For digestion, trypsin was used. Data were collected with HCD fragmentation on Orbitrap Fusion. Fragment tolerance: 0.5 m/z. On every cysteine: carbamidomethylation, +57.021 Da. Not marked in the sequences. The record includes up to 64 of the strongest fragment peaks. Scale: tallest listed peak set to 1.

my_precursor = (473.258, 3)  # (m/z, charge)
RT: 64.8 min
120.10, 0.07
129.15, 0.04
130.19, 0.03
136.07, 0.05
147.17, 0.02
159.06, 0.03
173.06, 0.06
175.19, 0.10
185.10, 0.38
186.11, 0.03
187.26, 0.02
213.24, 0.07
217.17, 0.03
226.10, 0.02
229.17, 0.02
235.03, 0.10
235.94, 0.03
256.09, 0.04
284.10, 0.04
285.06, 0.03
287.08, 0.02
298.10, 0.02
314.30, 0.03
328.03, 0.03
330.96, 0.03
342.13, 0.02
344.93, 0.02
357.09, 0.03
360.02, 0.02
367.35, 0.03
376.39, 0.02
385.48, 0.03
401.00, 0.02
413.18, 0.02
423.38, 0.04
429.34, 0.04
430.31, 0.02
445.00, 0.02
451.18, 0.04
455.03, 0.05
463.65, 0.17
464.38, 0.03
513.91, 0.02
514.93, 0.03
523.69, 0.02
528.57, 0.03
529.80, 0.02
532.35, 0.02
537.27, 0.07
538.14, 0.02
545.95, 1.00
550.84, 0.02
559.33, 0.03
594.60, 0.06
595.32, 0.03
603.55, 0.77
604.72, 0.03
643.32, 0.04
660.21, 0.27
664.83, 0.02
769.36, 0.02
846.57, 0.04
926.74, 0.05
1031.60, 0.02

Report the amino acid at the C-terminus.
R, arginine.

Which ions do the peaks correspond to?
y1+ +R 175.19 | y4+ +EVR 559.33 | y6+ +WT 846.57 | y8++ +FP 545.95 | y9++ +D 603.55 | b2+ +VI 213.24 | a2+ 185.10 | y7-H2O++ or y7-NH3++ 463.65 | y10++ or y5+ 660.21 | Imm-F 120.10 | Imm-W 159.06

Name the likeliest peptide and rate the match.
VIDFPWTEVRR
Conf.: 99%
Alternatives: nothing close

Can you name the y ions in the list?
y1, y4, y6, y8 and y9.

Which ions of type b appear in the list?
b2.

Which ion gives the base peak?
That's y8++ at m/z 545.95, in other words the last 8 residues (FPWTEVRR), charge 2+.